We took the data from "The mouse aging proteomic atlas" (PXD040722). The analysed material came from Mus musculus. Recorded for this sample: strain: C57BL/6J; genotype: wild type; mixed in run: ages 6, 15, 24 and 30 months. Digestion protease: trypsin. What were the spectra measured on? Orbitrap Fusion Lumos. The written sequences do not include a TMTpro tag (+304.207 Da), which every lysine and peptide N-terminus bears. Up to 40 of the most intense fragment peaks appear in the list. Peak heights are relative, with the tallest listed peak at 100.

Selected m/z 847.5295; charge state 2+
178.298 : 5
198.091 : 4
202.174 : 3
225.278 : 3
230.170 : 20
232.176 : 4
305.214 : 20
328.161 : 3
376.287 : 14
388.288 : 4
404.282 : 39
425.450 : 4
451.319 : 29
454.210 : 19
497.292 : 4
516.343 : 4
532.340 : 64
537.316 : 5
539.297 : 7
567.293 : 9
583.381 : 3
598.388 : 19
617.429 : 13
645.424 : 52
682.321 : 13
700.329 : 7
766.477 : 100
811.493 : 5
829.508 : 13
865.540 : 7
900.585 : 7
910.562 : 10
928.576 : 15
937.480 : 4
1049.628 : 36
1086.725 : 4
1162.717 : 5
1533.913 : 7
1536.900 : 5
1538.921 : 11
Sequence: VQLPSVPAFK, very high, 99%
Mass error: +1.2 ppm
Bond coverage: 7 of 9
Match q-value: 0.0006
Protein's organism: Mus musculus
Order not fixed by the main ion series: P4-S5, P7-A8
Explained peaks:
  766.477 y(4)+
  532.340 b(2)+
  645.424 b(3)+
  404.282 b(1)+
  1049.628 y(7)+
  451.319 y(1)+
  305.214 tag ion
  598.388 y(2)+
  928.576 b(6)+
  376.287 a(1)+
  829.508 b(5)+
  617.429 a(3)+
  910.562 b(6)-H2O+
  865.540 y(5)+
  900.585 a(6)+
  811.493 b(5)-H2O+
  1162.717 y(8)+